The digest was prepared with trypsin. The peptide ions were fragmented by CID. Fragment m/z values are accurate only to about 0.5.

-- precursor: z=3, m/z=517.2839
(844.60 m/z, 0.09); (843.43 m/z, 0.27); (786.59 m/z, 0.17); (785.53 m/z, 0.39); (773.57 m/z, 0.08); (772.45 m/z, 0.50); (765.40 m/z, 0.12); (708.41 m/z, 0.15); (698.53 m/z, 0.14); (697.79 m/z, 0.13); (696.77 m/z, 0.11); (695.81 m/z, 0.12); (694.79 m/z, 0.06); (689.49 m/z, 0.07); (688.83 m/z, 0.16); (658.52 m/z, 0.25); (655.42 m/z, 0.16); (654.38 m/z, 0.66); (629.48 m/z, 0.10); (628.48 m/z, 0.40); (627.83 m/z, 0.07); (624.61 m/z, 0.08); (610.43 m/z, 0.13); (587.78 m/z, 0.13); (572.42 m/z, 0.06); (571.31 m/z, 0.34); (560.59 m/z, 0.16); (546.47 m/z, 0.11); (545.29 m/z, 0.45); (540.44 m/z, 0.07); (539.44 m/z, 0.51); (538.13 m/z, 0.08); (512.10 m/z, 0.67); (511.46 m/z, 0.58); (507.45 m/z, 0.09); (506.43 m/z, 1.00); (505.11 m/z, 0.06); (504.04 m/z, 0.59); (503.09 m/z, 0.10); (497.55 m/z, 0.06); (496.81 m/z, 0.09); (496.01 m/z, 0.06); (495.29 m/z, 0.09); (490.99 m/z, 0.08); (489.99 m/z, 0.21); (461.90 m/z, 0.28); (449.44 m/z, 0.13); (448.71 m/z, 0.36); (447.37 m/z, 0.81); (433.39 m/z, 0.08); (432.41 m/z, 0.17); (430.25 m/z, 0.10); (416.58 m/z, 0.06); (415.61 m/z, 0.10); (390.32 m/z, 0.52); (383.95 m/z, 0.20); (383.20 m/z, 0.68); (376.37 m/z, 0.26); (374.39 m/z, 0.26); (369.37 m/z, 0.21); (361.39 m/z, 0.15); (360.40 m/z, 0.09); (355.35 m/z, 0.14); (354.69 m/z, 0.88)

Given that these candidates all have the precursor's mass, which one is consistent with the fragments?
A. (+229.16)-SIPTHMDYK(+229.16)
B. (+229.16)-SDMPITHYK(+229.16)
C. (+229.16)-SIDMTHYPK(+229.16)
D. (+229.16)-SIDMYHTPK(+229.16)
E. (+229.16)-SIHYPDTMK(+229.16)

A. Ion matches (b and y): 14 for A, 6 for B, 8 for C, 7 for D and 5 for E.

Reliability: 0.99
Annotated peaks: b7²⁺ 506.43; b5²⁺ 383.20; y3 654.38; parent-H2O³⁺ 511.46; y2 539.44; b4 628.48; y4 785.53; b6²⁺ 448.71; y5²⁺ 461.90; y1 376.37; b5-H2O²⁺ or y7³⁺ 374.39; y4 M+1 786.59; y3 M+1 655.42; b4-H2O 610.43; b8²⁺ 587.78; b4 M+1 629.48; y2 M+1 540.44